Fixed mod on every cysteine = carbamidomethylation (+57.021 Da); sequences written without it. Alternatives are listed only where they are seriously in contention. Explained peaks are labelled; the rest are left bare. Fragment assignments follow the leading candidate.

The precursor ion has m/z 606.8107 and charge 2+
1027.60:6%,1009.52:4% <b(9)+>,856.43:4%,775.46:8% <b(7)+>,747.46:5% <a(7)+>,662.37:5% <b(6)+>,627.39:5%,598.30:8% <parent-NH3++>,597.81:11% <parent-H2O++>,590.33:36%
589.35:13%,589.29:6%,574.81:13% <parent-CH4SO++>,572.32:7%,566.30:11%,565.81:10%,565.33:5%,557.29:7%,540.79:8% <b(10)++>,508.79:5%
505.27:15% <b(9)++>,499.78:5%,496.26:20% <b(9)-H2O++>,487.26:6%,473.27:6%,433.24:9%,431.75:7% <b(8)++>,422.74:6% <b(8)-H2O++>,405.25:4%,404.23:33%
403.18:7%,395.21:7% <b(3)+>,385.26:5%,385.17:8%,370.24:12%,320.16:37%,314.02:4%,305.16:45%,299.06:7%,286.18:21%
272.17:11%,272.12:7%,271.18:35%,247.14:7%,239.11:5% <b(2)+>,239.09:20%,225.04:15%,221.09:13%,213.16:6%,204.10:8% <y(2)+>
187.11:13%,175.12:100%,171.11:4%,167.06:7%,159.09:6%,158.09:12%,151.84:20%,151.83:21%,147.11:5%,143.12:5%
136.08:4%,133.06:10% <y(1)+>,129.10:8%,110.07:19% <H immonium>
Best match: HTRPGLLSM[Oxidation]AN
Posterior probability: 99%
PTMs: oxidation on M9
Chemical formula: C50H85N17O16S
Precursor error: -1.0 ppm
Share of listed intensity explained: 20%
Cleavages seen: 7 of 10
Source protein: Peptidyl-prolyl cis-trans isomerase (A0A0F7SEU3)
Measured neutral mass: 1211.607 Da
Specificity: one end was not made by the enzyme

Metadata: Sample: Phaffia rhodozyma. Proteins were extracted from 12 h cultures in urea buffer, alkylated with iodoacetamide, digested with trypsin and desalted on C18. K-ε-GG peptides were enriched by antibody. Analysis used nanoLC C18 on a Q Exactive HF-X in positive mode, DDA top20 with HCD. Peptides were generated by digestion with trypsin. The peptide ions were fragmented by HCD; the mass spectrometer was Q Exactive HF-X.